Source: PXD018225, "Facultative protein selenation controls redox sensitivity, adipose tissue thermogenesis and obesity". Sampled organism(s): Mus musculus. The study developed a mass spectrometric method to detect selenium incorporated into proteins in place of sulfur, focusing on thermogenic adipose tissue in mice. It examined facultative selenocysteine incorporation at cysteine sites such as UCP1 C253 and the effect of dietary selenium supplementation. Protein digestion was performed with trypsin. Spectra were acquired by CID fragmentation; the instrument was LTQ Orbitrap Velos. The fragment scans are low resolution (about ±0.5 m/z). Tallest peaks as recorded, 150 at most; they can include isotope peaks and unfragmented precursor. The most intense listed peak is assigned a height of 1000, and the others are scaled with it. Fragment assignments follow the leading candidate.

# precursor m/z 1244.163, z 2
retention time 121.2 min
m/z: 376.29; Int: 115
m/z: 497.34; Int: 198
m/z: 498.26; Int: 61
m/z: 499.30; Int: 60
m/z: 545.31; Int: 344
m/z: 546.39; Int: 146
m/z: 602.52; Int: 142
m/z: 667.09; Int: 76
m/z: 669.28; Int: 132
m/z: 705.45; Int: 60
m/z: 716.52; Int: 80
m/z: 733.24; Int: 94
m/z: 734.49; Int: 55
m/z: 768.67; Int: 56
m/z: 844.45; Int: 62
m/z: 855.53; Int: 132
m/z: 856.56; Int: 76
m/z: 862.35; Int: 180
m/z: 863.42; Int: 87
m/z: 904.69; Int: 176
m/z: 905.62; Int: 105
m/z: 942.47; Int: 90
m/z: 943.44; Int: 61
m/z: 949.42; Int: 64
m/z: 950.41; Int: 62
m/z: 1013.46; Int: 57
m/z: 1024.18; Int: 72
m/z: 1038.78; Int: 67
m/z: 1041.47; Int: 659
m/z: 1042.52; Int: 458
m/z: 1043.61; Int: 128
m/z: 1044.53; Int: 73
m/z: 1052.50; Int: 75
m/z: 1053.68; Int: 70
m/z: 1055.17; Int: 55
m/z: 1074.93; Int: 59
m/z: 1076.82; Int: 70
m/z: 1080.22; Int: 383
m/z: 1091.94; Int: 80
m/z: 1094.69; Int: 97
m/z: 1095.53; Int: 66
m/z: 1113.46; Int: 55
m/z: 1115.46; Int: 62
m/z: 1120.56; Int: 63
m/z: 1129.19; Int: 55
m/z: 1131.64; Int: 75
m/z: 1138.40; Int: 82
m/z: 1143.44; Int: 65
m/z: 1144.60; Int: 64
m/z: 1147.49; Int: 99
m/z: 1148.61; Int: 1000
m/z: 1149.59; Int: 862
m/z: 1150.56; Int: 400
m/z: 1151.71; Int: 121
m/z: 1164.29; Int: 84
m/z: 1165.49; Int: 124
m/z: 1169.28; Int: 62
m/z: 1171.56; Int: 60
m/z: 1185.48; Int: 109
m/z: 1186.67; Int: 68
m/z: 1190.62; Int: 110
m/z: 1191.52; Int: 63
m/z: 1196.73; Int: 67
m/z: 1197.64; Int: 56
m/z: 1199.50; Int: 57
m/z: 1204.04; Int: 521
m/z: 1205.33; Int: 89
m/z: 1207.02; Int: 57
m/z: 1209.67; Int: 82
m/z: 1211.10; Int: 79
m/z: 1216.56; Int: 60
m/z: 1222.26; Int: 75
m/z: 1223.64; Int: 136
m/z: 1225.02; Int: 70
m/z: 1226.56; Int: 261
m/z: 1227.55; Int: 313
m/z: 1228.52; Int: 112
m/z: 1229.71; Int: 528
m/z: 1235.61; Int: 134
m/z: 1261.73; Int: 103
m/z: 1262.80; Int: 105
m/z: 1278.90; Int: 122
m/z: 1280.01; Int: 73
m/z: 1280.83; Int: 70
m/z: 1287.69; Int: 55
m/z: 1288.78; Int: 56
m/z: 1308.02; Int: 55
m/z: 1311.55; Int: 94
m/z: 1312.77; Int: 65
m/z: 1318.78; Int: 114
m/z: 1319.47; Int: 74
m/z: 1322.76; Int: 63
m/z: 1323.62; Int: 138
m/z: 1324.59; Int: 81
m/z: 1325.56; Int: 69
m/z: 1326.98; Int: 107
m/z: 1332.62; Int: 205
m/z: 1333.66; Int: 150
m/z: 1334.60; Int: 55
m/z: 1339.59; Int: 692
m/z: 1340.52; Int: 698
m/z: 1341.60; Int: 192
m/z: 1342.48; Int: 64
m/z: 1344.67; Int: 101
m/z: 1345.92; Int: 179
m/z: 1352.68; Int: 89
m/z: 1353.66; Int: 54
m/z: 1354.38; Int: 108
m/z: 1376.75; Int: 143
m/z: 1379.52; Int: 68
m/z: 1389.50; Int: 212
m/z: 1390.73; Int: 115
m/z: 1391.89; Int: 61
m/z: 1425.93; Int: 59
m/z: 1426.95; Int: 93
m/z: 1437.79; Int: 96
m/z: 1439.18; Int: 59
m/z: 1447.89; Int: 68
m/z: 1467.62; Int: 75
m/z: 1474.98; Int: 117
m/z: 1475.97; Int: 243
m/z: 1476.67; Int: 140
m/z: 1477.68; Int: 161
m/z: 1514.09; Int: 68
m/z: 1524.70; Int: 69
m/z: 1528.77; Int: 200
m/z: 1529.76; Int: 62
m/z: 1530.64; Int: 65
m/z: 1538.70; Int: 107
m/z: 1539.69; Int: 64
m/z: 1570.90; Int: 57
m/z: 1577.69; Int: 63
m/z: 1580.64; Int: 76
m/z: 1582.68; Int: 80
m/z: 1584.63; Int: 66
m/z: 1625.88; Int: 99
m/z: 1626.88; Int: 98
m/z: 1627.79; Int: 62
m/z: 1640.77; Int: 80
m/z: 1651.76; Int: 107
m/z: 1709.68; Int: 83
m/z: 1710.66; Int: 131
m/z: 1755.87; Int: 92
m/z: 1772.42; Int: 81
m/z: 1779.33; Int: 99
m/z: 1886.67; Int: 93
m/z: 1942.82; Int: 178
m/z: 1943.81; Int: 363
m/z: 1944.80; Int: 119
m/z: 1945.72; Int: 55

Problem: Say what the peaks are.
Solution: 376.29 [y1] | 602.52 [y3] | 716.52 [y4] | 1148.61 [y8] | 1261.73 [y9] | 1538.70 [y11] | 1625.88 [y12] | 1942.82 [y15] | 545.31 [b3] | 733.24 [b5] | 862.35 [b6] | 949.42 [b7] | 1226.56 [b9] | 1339.59 [b10] | 1640.77 [b13] | 1131.64 [y8-17] | 844.45 [b6-18] | 1311.55 [a10] | 546.39 [b3 isotope] | 863.42 [b6 isotope] | 1149.59 [y8 isotope] | 1340.52 [b10 isotope] | 1539.69 [y11 isotope] | 1626.88 [y12 isotope]

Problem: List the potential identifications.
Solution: [TMT6plex]-SLDGMESYNLPFGMNIIK[TMT6plex]
Estimated probability: 99%